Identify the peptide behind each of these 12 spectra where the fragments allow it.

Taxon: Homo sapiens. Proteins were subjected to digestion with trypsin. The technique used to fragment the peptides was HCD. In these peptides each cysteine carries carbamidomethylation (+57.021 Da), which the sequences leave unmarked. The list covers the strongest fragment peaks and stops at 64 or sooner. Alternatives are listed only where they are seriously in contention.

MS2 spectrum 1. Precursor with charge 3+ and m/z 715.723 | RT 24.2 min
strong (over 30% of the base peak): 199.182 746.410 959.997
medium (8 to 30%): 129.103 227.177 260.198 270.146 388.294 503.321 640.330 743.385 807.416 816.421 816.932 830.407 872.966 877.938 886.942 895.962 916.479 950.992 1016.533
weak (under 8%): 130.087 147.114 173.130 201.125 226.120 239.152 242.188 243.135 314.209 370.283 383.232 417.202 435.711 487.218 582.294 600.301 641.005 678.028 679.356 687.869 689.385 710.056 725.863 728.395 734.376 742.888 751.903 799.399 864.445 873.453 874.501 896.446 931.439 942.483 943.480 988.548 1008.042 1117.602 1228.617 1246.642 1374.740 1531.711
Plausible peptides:
1) IISSIEQKEENKGGEDKLK [99%]
Modified residues: none
Monoisotopic mass: 2144.1325 Da
Bonds covered: 17 of 18
Measured neutral mass: 2144.147 Da
Matched peaks: 959.997: y_17++, 199.182: a_2+, 746.410: y_7+, 227.177: b_2+, 129.103: y_1-H2O+, 950.992: y_17-H2O++, 640.330: y_17+++, 388.294: y_3+, 743.385: y_13-NH3++, 916.479: y_16++, 807.416: y_14-H2O++, 816.421: y_14++, 1016.533: y_18++, 260.198: y_2+, 872.966: y_15++, 503.321: y_4+, 1246.642: y_11+, 383.232: b_4-H2O+, 988.548: y_9+, 751.903: y_13++, 687.869: y_12++, 242.188: y_2-H2O+, 943.480: b_17++, 1374.740: y_12+, 1117.602: y_10+, 874.501: y_8+, 417.202: internal SSIE, 130.087: y_1-NH3+, 173.130: internal IS-CO, 370.283: y_3-H2O+, 678.028: y_18+++, 314.209: b_3+, 201.125: internal IS, 742.888: y_13-H2O++, 1008.042: y_18-NH3++, 147.114: y_1+, 864.445: y_15-NH3++, 243.135: internal IE, 679.356: y_12-NH3++, 728.395: y_7-H2O+, 710.056: precursor-NH3+++, 1228.617: y_11-H2O+, 689.385: y_6+

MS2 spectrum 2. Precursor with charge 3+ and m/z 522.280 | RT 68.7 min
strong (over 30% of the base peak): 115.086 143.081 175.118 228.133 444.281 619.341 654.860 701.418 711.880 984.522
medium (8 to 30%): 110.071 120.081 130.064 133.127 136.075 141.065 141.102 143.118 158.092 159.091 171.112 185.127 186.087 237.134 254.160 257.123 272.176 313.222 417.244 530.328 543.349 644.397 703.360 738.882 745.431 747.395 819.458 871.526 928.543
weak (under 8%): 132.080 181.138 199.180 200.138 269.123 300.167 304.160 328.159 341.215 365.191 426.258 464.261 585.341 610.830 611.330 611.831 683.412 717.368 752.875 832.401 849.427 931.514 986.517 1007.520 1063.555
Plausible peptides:
1) AANAPRPGNWILER [99%]
Modified residues: none
Monoisotopic mass: 1563.8270 Da
Bonds covered: 10 of 13
Measured neutral mass: 1563.818 Da
Matched peaks: 619.341: y_10++, 711.880: y_12++, 115.086: a_2+, 143.081: b_2+, 175.118: y_1+, 654.860: y_11++, 984.522: y_8+, 257.123: b_3+, 417.244: y_3+, 159.091: imm. W, 158.092: y_1-NH3+, 186.087: internal AN, 703.360: y_12-NH3++, 530.328: y_4+, 747.395: y_13++, 254.160: internal PR, 738.882: y_13-NH3++, 300.167: a_4+, 611.831: y_10-NH3++ 2nd isotope, 611.330: y_10-NH3++ isotope, 269.123: internal PGN, 832.401: b_9-NH3+, 328.159: b_4+, 849.427: b_9+, 304.160: y_2+, 610.830: y_10-NH3++

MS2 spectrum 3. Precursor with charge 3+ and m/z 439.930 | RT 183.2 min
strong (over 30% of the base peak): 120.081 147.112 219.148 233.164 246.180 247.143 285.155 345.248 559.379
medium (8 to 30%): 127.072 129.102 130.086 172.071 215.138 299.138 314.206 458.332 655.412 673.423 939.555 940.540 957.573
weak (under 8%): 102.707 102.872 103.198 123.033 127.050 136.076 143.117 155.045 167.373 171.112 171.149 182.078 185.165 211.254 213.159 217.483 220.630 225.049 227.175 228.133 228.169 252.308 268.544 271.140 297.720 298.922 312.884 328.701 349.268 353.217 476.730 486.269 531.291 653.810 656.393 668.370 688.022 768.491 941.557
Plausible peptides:
1) VFIGN[+0.9840]LNTLVVK [50%]
2) VFIGNLNTLVVK via the M+1 peak [50%]
The extra dalton could be deamidation or an isotope peak.
Measured neutral mass: 1316.768 Da
Matched peaks, taking the likeliest candidate: 219.148: a_2+, 120.081: imm. F, 247.143: b_2+, 246.180: y_2+, 147.112: y_1+, 559.379: y_5+, 345.248: y_3+, 673.423: y_6+, 458.332: y_4+, 129.102: y_1-H2O+, 655.412: y_6-H2O+, 314.206: internal TLV, 130.086: y_1-NH3+, 940.540: y_9-H2O+, 215.138: internal TL, 213.159: internal LV, 656.393: y_6-NH3+, 171.112: internal IG, 228.169: y_2-H2O+, 228.133: internal LN, 768.491: y_7-H2O+, 143.117: internal IG-CO, 185.165: internal LV-CO, 328.701: y_6-NH3++

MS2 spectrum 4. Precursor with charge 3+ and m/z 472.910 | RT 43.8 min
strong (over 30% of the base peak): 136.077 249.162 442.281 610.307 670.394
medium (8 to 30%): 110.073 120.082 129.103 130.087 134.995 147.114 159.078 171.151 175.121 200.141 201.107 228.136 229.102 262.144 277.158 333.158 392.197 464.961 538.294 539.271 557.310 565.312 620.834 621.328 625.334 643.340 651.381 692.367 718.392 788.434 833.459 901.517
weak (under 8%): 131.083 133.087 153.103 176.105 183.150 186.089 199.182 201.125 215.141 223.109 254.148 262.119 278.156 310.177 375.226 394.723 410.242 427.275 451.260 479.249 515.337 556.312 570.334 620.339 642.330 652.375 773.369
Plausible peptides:
1) TGQ[+0.9840]PMIHIYLDK [75%]
2) TGQPMIHIYLDK via the M+1 peak [15%]
The extra dalton could be deamidation or an isotope peak.
Measured neutral mass: 1415.708 Da
Matched peaks, taking the likeliest candidate: 136.077: imm. Y, 565.312: y_9++, 129.103: y_1-H2O+, 159.078: b_2+, 147.114: y_1+, 788.434: y_6+, 262.144: y_2+, 901.517: y_7+, 651.381: y_5+, 130.087: y_1-NH3+, 538.294: y_4+, 110.073: imm. H, 620.834: y_10-H2O++, 621.328: y_10-NH3++, 131.083: a_2+, 479.249: internal PMIH, 556.312: y_9-H2O++, 451.260: y_7++, 394.723: y_6++, 375.226: y_3+

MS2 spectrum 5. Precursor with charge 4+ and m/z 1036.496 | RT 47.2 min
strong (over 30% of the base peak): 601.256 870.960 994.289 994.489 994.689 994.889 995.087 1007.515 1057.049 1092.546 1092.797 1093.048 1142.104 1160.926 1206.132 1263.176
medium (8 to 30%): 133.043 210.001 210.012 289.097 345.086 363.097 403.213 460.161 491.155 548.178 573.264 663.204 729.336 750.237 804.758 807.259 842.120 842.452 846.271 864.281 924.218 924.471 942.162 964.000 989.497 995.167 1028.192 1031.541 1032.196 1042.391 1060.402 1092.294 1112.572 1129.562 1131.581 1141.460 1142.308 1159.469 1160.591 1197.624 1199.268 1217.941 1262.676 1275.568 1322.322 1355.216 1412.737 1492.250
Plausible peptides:
1) DSCQGDSGGPVVCNGQLQGIVSWGYGCAQKRRPGVYTK via the M+1 peak [80%]
2) DSCQGDSGGPVVCN[+0.9840]GQLQGIVSWGYGCAQKRRPGVYTK [5%]
The extra dalton could be deamidation or an isotope peak.
Measured neutral mass: 4141.955 Da (M+1 peak)
Matched peaks, taking the likeliest candidate: 1057.049: y_18++, 1142.104: y_20++, 1206.132: y_21++, 1007.515: y_17++, 1263.176: y_22++ isotope, 1160.926: y_32+++ isotope, 870.960: y_15++, 1131.581: y_31+++, 995.167: y_26+++, 1217.941: y_34+++, 1262.676: y_22++, 1028.192: y_27+++, 1492.250: y_26++, 345.086: b_3-H2O+, 1112.572: y_30+++, 133.043: imm. C(cam), 842.452: y_14++, 964.000: y_16++, 1160.591: y_32+++, 1159.469: b_12+, 864.281: b_9+, 1060.402: b_11+, 289.097: internal CQ, 548.178: b_5+, 663.204: b_6+, 750.237: b_7+, 491.155: b_4+, 363.097: b_3+, 1355.216: y_24++, 1197.624: y_21-NH3++, 807.259: b_8+, 1141.460: b_12-H2O+, 1042.391: b_11-H2O+, 460.161: internal CNGQ, 846.271: b_9-H2O+, 842.120: y_22+++

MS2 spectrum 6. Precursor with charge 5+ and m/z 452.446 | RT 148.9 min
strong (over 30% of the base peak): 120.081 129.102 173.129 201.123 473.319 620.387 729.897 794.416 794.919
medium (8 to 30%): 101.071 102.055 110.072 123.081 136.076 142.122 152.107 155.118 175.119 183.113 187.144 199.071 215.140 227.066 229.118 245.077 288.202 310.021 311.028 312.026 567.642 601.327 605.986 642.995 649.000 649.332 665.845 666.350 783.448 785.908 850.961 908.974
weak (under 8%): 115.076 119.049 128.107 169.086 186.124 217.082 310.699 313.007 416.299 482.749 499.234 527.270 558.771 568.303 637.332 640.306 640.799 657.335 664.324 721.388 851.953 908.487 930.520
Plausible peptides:
1) LTVEDLEKERDFYFGKLR [99%]
Modified residues: none
Monoisotopic mass: 2257.1743 Da
Bonds covered: 15 of 17
Measured neutral mass: 2257.194 Da
Matched peaks: 173.129: internal TV-CO, 201.123: internal TV, 120.081: imm. F, 473.319: y_4+, 794.919: y_12++ isotope, 729.897: y_11++, 794.416: y_12++, 620.387: y_5+, 136.076: imm. Y, 649.332: y_15+++ isotope, 175.119: y_1+, 245.077: internal ED, 605.986: y_14+++, 666.350: y_10++ isotope, 187.144: a_2+, 649.000: y_15+++, 102.055: imm. E, 183.113: internal TV-H2O, 850.961: y_13++, 229.118: internal VE, 567.642: y_13+++, 665.845: y_10++, 215.140: b_2+, 288.202: y_2+, 601.327: y_9++, 227.066: internal ED-H2O, 783.448: y_6+, 785.908: y_12-NH3++, 217.082: internal ED-CO, 930.520: y_7+, 721.388: y_11-NH3++, 186.124: internal GK, 657.335: y_10-NH3++, 310.699: y_5++, 416.299: y_3+

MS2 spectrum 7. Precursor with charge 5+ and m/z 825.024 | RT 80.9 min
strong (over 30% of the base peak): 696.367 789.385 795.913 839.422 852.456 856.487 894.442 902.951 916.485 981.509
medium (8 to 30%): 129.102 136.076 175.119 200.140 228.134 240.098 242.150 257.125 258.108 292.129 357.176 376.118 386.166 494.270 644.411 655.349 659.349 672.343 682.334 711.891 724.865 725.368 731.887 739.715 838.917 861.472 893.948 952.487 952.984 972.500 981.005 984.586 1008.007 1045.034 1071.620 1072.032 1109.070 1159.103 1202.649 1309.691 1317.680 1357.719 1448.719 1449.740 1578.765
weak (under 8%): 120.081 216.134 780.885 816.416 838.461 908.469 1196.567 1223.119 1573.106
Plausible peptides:
1) KVHEEEIRELQAQLQEQQVQVEMDMSKPDLTAALR via the M+1 peak [90%]
Modified residues: none
Monoisotopic mass: 4119.0729 Da
Bonds covered: 20 of 34
Measured neutral mass: 4120.084 Da (M+1 peak)
Matched peaks: 856.487: y_8+, 795.913: b_13++, 852.456: b_14++, 981.509: b_16++ isotope, 789.385: y_14++, 916.485: b_15++, 696.367: b_11++, 839.422: y_15++ isotope, 902.951: y_16++, 894.442: y_16-NH3++, 731.887: b_12++, 838.917: y_15++, 1109.070: b_18++, 981.005: b_16++, 228.134: internal QV, 1045.034: b_17++, 952.984: y_17++ isotope, 725.368: y_13++ isotope, 644.411: y_6+, 1071.620: y_10+, 724.865: y_13++, 240.098: internal QE-H2O, 258.108: internal QE, 952.487: y_17++, 200.140: internal QV-CO, 1448.719: y_13+, 893.948: y_16-H2O++, 984.586: y_9+, 659.349: y_12++, 494.270: b_4+, 242.150: internal LQ, 175.119: y_1+, 1072.032: y_19-NH3++, 739.715: b_18+++, 1008.007: y_18-NH3++, 1317.680: y_12+, 1202.649: y_11+, 357.176: internal QVE, 386.166: internal QEQ, 972.500: b_16-NH3++, 257.125: internal QQ, 376.118: internal EMD, 780.885: y_14-NH3++, 216.134: internal SK

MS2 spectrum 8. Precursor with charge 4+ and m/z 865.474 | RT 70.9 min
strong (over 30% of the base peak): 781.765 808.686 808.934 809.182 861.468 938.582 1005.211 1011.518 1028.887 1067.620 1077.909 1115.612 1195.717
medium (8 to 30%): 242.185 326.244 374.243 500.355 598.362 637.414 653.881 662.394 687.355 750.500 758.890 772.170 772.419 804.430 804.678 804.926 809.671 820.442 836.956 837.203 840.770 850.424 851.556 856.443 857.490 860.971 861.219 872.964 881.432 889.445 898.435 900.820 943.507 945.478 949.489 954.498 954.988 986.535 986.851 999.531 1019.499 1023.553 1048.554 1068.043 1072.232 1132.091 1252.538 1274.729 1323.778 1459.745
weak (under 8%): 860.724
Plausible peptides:
1) LIFAGKQLEDGRTLSDYNIQKESTLHLVLR via the M+1 peak [90%]
Modified residues: none
Monoisotopic mass: 3456.8729 Da
Bonds covered: 18 of 29
Measured neutral mass: 3457.867 Da (M+1 peak)
Matched peaks: 808.934: y_28++++ isotope, 809.182: y_28++++ 2nd isotope, 1077.909: y_28+++, 1067.620: y_9+, 808.686: y_28++++, 781.765: y_20+++, 938.582: y_8+, 1195.717: y_10+, 1011.518: b_18++, 1028.887: y_27+++, 861.468: precursor-NH3++++ 2nd isotope, 1005.211: y_26+++, 1115.612: b_10+, 837.203: y_29++++ isotope, 637.414: y_5+, 861.219: precursor-NH3++++ isotope, 860.971: precursor-NH3++++, 598.362: y_10++, 857.490: y_14++, 1323.778: y_11+, 374.243: b_3+, 836.956: y_29++++, 943.507: y_24+++, 872.964: b_16++, 851.556: y_7+, 1132.091: b_20++, 986.851: b_26+++, 750.500: y_6+, 500.355: y_4+, 840.770: b_22+++, 653.881: y_11-NH3++, 662.394: y_11++, 954.498: b_17++, 326.244: internal LVL, 900.820: y_23+++, 860.724: precursor-H2O++++

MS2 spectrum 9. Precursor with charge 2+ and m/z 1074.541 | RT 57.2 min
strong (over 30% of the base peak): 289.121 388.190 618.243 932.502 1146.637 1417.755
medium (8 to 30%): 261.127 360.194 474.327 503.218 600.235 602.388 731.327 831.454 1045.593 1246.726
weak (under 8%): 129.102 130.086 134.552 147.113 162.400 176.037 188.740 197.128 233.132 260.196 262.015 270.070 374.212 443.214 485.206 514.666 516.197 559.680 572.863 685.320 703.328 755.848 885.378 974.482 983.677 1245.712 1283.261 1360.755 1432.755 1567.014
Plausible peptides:
1) M[+15.9949]IQDGK[+42.0106]GDVTITNDGATILK [80%]
2) [+42.0106]-M[+15.9949]IQDGKGDVTITNDGATILK [5%]
The site of the modification is ambiguous.
Measured neutral mass: 2147.067 Da
Matched peaks, taking the likeliest candidate: 1146.637: y_11+, 932.502: y_9+, 1417.755: y_14+, 261.127: b_2+, 602.388: y_6+, 731.327: b_6+, 1045.593: y_10+, 474.327: y_4+, 831.454: y_8+, 1245.712: y_12+, 1360.755: y_13+, 885.378: b_8-H2O+, 260.196: y_2+, 129.102: y_1-H2O+, 233.132: a_2+, 130.086: y_1-NH3+, 197.128: b_2-CH4SO+, 147.113: y_1+

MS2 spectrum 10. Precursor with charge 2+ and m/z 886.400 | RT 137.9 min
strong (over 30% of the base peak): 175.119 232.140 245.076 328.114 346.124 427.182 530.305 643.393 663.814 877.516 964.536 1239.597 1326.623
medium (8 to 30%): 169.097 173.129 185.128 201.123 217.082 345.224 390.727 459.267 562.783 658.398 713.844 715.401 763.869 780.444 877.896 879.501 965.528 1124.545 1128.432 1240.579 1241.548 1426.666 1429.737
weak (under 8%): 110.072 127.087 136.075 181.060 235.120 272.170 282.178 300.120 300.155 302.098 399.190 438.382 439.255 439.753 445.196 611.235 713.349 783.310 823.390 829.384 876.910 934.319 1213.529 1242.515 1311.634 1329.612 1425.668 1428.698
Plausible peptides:
1) DETVSDCSPHIANIGR via the M+1 peak [90%]
Modified residues: only the fixed ones
Monoisotopic mass: 1769.8003 Da
Bonds covered: 14 of 15
Measured neutral mass: 1770.785 Da (M+1 peak)
Matched peaks: 530.305: y_5+, 1326.623: y_12+, 328.114: b_3-H2O+, 245.076: b_2+, 346.124: b_3+, 877.516: y_8+, 427.182: b_4-H2O+, 232.140: y_2+, 663.814: y_12++, 964.536: y_9+, 1239.597: y_11+, 175.119: y_1+, 643.393: y_6+, 1124.545: y_10+, 459.267: y_4+, 217.082: a_2+, 763.869: y_14++, 562.783: y_10++, 173.129: internal TV-CO, 1426.666: y_13+ isotope, 201.123: internal TV, 1128.432: b_10+, 345.224: y_3+, 780.444: y_7+, 185.128: internal IA, 713.349: y_13++, 439.753: y_8++ isotope, 445.196: b_4+, 235.120: internal PH, 1425.668: y_13+, 876.910: precursor-H2O++, 110.072: imm. H, 439.255: y_8++

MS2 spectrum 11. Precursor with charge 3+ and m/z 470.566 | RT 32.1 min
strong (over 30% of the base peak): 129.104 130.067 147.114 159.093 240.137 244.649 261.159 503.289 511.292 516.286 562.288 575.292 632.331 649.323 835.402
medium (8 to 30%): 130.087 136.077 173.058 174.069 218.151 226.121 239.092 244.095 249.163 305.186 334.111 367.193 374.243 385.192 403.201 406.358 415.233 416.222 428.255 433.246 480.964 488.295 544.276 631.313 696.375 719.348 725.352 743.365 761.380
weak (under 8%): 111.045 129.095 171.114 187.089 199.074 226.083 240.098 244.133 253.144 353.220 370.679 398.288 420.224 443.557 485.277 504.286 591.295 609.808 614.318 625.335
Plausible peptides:
1) EKYIDQ[+0.9840]EELNK [65%]
2) EKYIDQEELNK via the M+1 peak [30%]
The extra dalton could be deamidation or an isotope peak.
Measured neutral mass: 1408.676 Da
Matched peaks, taking the likeliest candidate: 129.104: y_1-H2O+, 649.323: b_5+, 632.331: y_5+, 503.289: y_4+, 516.286: b_4-H2O+, 261.159: y_2+, 240.137: b_2-H2O+, 147.114: y_1+, 374.243: y_3+, 403.201: b_3-H2O+, 631.313: b_5-H2O+, 743.365: y_6-H2O+, 136.077: imm. Y, 130.087: y_1-NH3+, 761.380: y_6+, 614.318: y_5-H2O+, 485.277: y_4-H2O+, 244.133: y_2-NH3+

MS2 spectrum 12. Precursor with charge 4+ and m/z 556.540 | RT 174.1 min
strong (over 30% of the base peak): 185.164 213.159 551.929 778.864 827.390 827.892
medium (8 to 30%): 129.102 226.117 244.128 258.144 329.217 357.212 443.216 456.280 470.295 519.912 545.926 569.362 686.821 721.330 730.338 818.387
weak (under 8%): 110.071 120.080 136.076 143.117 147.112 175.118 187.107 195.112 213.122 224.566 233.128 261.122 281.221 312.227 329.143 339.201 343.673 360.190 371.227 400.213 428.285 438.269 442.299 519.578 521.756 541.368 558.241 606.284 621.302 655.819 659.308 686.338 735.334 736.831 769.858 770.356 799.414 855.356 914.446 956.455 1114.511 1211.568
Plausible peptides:
1) VLVSGLPPSGSWQDLKDHMR via the M+1 peak [90%]
Modified residues: none
Monoisotopic mass: 2221.1314 Da
Bonds covered: 14 of 19
Measured neutral mass: 2222.131 Da (M+1 peak)
Matched peaks: 551.929: y_14+++, 778.864: y_13++, 185.164: a_2+, 827.892: y_14++ isotope, 213.159: b_2+, 827.390: y_14++, 730.338: y_12++, 357.212: internal DLK, 244.128: internal KD, 569.362: b_6+, 443.216: y_3+, 686.821: y_11++, 519.912: y_13+++ isotope, 818.387: y_14-H2O++, 456.280: b_5+, 258.144: internal SGL, 721.330: y_12-H2O++, 770.356: y_13-NH3++, 400.213: y_6++, 769.858: y_13-H2O++, 519.578: y_13+++, 187.107: internal VS, 541.368: a_6+, 914.446: y_7+, 110.071: imm. H, 799.414: y_6+, 175.118: y_1+, 558.241: y_4+, 686.338: y_5+, 312.227: b_3+, 521.756: y_8++, 329.143: internal PSGS, 195.112: internal PP, 438.269: b_5-H2O+, 428.285: a_5+, 1211.568: y_9-NH3+, 343.673: y_5++, 606.284: y_9-NH3++